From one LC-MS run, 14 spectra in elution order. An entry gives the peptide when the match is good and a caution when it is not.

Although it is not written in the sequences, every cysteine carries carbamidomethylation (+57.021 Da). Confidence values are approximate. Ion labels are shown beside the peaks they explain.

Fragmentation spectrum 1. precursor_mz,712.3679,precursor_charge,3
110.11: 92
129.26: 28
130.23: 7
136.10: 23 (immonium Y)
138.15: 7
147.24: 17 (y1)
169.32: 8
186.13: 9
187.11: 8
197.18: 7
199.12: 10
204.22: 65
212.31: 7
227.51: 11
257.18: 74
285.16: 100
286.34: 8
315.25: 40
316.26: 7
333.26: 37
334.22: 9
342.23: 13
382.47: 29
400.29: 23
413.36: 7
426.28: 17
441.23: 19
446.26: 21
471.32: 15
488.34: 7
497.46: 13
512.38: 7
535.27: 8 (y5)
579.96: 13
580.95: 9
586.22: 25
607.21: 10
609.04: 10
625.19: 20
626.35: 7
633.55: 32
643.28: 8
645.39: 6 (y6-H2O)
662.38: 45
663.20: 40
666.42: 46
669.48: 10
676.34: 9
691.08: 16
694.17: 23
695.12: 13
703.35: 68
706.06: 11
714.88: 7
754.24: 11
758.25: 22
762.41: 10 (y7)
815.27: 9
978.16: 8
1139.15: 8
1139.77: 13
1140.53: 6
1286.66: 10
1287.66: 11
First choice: TGQEYKPGNPSAAAVQTVSTK via the M+1 peak [very low]

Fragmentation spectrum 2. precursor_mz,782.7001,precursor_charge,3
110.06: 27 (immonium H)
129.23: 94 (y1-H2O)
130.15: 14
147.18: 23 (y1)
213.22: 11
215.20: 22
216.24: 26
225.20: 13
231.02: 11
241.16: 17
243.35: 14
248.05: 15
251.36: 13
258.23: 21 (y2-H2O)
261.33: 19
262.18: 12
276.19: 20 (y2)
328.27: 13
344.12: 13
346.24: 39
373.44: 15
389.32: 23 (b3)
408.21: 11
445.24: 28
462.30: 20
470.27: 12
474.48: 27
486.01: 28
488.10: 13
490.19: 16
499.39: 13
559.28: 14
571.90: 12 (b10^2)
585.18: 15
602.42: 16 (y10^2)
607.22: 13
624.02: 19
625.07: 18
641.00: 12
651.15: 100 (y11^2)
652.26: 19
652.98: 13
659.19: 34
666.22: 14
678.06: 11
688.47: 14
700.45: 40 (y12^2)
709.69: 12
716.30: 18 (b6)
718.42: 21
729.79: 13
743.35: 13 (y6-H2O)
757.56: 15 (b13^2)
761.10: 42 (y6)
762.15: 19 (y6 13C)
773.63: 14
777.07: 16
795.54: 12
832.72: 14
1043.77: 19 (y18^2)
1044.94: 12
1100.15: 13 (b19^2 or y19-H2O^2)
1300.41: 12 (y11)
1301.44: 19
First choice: KMEIVDDDVPSFHAHGYQEK via the M+1 peak [fairly high]

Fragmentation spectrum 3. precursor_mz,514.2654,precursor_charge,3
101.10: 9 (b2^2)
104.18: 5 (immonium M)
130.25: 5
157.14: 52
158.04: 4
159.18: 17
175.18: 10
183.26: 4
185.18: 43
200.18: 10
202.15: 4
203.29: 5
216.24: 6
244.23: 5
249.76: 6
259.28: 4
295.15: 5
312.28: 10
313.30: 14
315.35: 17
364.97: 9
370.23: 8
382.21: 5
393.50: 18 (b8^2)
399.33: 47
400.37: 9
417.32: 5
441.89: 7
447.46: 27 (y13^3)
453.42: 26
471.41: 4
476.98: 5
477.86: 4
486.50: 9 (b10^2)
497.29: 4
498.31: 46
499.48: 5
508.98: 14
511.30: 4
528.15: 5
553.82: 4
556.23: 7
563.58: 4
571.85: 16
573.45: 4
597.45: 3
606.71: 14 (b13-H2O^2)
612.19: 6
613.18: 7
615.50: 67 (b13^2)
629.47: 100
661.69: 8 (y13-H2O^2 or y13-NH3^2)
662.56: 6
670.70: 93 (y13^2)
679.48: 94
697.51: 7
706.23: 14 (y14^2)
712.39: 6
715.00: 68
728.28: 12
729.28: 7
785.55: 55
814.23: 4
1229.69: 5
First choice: EAVQGMVAKGTTGYK via the M+1 peak [very low]

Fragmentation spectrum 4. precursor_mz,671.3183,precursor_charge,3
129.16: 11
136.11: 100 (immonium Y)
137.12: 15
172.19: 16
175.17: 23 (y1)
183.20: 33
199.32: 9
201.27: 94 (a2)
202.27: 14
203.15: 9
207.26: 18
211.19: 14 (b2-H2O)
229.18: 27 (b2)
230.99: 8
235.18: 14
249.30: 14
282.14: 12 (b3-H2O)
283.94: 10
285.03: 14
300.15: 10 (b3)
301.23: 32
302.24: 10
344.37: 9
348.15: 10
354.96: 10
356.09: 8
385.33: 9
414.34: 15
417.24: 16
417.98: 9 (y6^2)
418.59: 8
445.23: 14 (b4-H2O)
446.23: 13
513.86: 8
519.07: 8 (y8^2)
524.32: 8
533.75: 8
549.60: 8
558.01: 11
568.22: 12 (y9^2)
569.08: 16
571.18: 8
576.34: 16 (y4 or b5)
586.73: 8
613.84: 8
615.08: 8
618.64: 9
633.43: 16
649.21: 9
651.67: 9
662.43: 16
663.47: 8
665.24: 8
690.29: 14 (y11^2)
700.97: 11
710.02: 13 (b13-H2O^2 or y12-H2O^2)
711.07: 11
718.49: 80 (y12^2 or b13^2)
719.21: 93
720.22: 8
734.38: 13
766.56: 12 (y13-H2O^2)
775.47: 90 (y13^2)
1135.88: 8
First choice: EVAYLGN[Deamidated]EVSDEECLKR [fairly high]

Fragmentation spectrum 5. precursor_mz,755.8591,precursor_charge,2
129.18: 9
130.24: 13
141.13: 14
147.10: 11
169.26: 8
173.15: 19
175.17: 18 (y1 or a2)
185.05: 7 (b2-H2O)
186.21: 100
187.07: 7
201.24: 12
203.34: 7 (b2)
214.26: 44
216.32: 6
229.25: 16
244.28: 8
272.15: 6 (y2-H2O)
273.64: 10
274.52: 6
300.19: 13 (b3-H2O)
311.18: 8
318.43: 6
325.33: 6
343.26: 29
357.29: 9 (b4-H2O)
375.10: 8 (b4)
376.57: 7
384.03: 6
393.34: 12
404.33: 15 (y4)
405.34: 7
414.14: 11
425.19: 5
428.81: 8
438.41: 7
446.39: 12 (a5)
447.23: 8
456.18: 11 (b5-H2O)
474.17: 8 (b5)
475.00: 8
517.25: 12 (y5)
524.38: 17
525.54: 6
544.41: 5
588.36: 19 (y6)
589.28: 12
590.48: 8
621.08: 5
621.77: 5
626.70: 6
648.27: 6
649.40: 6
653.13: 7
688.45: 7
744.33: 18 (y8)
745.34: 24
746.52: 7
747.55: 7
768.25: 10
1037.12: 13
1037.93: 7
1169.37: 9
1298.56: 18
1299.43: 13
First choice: TTDGVYEGVAIGGDR via the M+1 peak [very low]

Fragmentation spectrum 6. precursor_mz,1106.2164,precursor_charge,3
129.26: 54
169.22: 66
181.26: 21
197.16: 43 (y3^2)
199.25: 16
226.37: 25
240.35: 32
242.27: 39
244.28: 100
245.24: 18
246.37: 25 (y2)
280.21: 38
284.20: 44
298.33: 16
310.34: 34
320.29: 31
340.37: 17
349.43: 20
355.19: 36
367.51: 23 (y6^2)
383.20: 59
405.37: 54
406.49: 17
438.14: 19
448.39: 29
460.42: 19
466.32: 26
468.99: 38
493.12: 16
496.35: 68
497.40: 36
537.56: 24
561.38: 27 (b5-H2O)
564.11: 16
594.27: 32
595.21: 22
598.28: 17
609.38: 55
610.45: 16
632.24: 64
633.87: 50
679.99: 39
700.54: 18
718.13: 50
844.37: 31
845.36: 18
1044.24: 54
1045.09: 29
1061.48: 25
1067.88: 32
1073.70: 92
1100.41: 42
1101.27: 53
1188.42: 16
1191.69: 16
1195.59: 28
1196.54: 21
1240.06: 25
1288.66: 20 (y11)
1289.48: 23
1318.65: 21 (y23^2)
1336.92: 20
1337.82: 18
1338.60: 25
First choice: YVCVGTN[Deamidated]M[Oxidation]VGERESEVAELTVLERPSFVK via the M+1 peak [very low] or YVCVGTNM[Oxidation]VGERESEVAELTVLERPSFVK via the M+2 peak [very low]

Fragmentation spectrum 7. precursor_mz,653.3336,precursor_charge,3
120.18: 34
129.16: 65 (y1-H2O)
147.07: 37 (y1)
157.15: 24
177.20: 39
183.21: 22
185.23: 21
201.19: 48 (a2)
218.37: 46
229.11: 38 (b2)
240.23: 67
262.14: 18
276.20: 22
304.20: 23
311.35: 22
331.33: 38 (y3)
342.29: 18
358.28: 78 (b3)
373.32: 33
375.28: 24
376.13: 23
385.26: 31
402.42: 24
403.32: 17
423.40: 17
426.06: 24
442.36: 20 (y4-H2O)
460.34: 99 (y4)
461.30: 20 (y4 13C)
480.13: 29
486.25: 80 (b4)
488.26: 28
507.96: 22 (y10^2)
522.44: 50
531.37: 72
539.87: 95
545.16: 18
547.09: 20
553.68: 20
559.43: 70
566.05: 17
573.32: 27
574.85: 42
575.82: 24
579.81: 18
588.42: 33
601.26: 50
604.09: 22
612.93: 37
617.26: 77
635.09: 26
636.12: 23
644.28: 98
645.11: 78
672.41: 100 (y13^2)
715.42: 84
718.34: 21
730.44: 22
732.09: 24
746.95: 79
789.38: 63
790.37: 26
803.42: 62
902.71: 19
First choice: DLEQQLTDGQIAANEALK via the M+1 peak [medium]

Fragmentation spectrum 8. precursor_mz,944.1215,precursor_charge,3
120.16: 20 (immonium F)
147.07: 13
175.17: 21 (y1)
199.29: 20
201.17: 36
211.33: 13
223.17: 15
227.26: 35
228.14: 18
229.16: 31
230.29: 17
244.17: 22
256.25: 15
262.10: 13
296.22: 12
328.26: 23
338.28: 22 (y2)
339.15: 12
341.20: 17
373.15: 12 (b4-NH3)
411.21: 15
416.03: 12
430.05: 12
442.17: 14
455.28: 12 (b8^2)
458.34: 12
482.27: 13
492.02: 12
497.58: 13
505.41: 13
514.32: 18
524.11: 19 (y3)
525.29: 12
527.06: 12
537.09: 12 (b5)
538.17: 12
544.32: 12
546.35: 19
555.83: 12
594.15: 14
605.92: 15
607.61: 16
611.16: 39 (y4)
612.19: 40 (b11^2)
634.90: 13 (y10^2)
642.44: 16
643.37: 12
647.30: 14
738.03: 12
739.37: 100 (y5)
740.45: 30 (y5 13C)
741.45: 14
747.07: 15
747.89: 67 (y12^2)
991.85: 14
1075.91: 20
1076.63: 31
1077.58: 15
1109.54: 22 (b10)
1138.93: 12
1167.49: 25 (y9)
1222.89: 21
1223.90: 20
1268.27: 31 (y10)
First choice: GAFNFDKETVINPETGEQ[Deamidated]IQSWYR [medium] or GAFNFDKETVINPETGEQIQ[Deamidated]SWYR [very low]

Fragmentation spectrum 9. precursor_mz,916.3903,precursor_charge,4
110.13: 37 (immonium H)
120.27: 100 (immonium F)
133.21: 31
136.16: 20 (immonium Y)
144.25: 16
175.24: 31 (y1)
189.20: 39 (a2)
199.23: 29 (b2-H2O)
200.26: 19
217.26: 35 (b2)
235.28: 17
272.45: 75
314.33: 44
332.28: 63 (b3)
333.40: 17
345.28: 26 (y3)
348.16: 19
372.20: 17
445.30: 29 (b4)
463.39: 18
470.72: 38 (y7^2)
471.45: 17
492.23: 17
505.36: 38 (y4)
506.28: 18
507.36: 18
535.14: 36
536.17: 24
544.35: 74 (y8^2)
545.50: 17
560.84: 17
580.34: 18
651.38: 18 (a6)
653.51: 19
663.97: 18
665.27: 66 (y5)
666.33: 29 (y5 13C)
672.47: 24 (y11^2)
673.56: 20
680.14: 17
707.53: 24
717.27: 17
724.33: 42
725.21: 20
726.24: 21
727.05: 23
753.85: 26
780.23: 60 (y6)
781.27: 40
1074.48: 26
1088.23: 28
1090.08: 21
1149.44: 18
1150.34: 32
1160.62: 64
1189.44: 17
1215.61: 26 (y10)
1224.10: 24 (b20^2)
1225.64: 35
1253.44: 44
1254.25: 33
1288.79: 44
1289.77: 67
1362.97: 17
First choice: DTDLFSHPTYCCVCAQHILQGAFCDCCGLR via the M+1 peak [fairly high]

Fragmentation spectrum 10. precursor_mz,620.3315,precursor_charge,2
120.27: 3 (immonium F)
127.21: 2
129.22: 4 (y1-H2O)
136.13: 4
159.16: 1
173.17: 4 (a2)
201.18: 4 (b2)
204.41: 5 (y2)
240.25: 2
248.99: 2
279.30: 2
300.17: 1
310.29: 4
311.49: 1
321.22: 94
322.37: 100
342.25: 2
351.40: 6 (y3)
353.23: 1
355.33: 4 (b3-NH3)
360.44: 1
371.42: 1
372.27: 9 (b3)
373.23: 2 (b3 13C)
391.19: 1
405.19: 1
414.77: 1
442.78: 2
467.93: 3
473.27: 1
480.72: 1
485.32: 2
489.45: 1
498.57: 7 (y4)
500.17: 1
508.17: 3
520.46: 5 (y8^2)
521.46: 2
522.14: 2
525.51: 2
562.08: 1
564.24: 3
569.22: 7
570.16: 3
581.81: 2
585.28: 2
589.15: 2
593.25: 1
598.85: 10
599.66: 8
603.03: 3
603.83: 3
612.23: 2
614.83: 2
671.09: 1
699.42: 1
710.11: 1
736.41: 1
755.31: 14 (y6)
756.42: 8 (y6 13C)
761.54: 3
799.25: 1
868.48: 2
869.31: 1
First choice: AEK[Carbamyl]IWAFFGK [fairly high]

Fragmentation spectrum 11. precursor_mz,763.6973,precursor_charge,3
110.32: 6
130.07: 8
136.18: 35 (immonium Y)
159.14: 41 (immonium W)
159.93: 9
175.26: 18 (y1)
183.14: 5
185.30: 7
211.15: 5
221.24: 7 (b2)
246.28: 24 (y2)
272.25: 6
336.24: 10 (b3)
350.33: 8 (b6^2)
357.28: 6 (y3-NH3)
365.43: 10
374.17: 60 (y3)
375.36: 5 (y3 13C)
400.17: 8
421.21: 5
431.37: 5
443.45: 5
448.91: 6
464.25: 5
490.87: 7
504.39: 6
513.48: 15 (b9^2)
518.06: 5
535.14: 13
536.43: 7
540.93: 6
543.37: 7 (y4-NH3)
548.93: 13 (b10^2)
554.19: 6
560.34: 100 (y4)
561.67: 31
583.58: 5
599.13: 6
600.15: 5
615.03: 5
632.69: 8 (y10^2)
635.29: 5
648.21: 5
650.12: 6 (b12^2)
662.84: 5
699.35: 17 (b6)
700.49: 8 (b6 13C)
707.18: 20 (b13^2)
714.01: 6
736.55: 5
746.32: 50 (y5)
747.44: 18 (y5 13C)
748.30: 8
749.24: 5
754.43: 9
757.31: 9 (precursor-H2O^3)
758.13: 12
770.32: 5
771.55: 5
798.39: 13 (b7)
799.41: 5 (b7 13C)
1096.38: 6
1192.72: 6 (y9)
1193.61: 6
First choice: YGDILHVINASDDEWWQAR via the M+1 peak [fairly high]

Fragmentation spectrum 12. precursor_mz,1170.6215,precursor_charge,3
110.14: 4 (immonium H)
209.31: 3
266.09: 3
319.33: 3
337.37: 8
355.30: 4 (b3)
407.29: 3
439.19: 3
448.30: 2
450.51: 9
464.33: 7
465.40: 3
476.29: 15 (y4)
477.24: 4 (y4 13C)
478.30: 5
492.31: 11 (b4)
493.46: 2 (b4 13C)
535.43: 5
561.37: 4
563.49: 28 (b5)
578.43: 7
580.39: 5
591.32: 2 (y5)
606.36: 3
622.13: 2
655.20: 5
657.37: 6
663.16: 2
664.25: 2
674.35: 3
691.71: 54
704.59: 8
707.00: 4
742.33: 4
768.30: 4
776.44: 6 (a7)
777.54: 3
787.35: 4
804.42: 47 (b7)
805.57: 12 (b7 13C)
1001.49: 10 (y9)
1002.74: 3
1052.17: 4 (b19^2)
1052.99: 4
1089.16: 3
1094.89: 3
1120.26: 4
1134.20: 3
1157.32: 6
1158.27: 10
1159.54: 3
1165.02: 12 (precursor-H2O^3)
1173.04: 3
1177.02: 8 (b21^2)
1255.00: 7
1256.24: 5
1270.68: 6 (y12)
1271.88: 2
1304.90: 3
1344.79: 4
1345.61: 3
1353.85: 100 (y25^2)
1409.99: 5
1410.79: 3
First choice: LIQHAQIPPEDSEIITN[Deamidated]MAHLGVPIVTDSTLR [fairly high] or LIQHAQIPPEDSEIITNMAHLGVPIVTDSTLR via the M+1 peak [very low]

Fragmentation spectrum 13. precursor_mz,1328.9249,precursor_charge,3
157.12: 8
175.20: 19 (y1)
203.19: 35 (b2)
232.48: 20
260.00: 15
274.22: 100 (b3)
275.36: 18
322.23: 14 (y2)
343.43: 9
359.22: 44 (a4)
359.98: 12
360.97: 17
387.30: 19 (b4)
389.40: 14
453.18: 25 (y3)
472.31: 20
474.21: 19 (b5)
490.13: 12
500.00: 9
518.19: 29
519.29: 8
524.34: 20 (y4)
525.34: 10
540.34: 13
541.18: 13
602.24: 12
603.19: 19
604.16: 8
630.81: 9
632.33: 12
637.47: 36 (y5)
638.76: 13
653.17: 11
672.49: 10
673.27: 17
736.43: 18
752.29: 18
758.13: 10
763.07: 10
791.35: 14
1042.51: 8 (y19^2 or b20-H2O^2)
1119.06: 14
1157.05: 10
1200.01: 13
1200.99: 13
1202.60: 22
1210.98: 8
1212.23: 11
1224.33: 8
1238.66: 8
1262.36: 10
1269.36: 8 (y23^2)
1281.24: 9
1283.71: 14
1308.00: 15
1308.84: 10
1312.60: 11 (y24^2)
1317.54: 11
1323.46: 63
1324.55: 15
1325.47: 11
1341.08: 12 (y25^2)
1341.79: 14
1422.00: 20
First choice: MAAISESNINLCGSHCGVSIGEDGPSQ[Deamidated]M[Oxidation]ALEDLAMFR [low] or MAAISESNIN[Deamidated]LCGSHCGVSIGEDGPSQM[Oxidation]ALEDLAMFR [very low] or MAAISESN[Deamidated]INLCGSHCGVSIGEDGPSQM[Oxidation]ALEDLAMFR [very low]

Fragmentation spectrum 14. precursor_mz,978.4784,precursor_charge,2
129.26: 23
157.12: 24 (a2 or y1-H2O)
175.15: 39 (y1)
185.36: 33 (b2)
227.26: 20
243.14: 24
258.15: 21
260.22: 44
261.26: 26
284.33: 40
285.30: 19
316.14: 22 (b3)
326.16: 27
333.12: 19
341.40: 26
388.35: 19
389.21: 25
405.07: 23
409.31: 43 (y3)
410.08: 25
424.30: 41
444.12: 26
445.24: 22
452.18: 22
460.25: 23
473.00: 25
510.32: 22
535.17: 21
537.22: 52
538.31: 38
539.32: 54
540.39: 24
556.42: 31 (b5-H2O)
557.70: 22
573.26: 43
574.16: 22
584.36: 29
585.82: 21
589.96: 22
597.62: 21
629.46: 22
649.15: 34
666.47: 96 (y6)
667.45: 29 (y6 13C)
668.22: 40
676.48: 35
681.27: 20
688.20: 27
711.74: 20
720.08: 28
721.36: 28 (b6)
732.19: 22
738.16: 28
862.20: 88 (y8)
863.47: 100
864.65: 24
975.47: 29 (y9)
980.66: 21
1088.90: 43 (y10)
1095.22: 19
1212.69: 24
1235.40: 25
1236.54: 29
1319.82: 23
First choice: LAMQ[Deamidated]EFM[Oxidation]ILPVGAESFR [medium] or LAMQEFM[Oxidation]ILPVGAESFR via the M+1 peak [very low]

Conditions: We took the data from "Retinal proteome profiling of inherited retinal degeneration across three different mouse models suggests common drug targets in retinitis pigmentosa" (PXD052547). This one is from Mus musculus. Conditions of this sample: material: retina; genotype: RhoP23H/WT heterozygous; health: retinitis pigmentosa model (autosomal dominant). The protease used was trypsin. Spectra were recorded on Orbitrap Fusion Lumos using HCD fragmentation. The fragment scans are low resolution (about ±0.5 m/z).